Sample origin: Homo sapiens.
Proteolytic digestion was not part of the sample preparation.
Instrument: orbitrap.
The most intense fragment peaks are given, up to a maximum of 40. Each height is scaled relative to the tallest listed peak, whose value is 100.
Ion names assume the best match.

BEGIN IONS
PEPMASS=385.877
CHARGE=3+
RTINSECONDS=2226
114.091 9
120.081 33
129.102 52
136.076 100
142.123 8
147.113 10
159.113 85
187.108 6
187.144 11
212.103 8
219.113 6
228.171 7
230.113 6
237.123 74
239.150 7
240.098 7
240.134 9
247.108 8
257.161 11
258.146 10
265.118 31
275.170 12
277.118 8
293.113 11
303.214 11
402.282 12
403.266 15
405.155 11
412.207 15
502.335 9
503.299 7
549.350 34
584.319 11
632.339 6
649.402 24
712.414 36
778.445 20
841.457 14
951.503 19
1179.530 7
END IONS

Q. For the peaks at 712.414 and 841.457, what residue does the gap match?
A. A gap of 129.043 fits glutamate (E), residue mass 129.043.

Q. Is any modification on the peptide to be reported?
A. No, there is none to report.

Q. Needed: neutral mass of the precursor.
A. Multiplying (m/z − 1.00728) by 3 gives a neutral mass of 1154.609 Da.

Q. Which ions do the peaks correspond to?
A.
y1 +K	147.113
y2 +R	303.214
y3 +V	402.282
y4 +F	549.350
y5 +Y	712.414
y6 +E	841.457
b2 +SV	187.108
y1-H2O	129.102
y7-H2O	951.503
a2	159.113
int EY-CO	265.118
int EY	293.113
imm. F	120.081
imm. Y	136.076

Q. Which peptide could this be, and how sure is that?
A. SVQEYFVRK
Match confidence: confident, 99%

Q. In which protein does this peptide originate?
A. DNA topoisomerase 2-binding protein 1 (TOPBP1, Q92547), residues 674 to 682.

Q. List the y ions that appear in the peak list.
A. y1, y2, y3, y4, y5 and y6.